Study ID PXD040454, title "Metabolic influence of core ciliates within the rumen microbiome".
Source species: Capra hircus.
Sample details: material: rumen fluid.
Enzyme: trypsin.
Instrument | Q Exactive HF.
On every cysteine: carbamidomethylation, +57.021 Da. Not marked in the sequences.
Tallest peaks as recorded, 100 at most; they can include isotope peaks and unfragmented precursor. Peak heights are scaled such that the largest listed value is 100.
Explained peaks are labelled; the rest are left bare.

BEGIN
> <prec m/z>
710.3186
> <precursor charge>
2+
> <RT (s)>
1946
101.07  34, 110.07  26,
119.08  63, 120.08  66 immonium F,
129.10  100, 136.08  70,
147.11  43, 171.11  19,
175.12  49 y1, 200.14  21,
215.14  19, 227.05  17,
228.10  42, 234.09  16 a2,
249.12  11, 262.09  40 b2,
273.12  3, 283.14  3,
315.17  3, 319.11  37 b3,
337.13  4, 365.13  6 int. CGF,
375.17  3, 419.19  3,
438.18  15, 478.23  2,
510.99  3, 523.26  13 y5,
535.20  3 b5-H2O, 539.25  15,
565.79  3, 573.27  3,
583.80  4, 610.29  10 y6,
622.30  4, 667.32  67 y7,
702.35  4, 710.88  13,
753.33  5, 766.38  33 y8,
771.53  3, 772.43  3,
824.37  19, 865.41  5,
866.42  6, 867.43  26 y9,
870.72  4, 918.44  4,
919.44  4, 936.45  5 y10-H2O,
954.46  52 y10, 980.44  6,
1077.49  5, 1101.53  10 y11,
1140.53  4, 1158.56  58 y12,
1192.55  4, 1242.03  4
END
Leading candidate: TCGFSTVGSGFGSR
Match probability: 99%
Modified residues: only the fixed ones; Elemental formula: C59H90N18O21S; Precursor error: -1.6 ppm; Matched intensity: 44%; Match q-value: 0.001; Observed mass: 1418.623 Da; Order not fixed by the main ion series: T1-C2, G10-S13